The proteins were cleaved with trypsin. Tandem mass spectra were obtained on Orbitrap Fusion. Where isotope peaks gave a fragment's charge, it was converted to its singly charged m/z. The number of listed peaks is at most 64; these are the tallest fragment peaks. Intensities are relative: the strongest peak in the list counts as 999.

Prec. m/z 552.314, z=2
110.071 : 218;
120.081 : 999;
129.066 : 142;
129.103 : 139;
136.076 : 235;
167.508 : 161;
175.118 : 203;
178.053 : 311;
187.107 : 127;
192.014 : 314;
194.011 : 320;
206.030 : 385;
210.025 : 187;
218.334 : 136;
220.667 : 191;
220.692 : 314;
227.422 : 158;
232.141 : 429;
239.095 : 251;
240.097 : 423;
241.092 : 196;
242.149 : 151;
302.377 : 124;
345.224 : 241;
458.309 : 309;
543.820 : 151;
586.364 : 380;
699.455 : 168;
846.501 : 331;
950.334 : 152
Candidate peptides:
* QEFLQLIGR - firm
Calculated mass: 1102.6135 Da
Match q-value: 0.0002
Observed mass: 1102.613 Da
Order not fixed by the main ion series: Q1-F3
Ions assigned: 175.12: y1, 232.14: y2, 345.22: y3, 458.31: y4, 586.36: y5, 699.46: y6, 240.10: b2-H2O, 242.15: int LQ, 120.08: imm(F)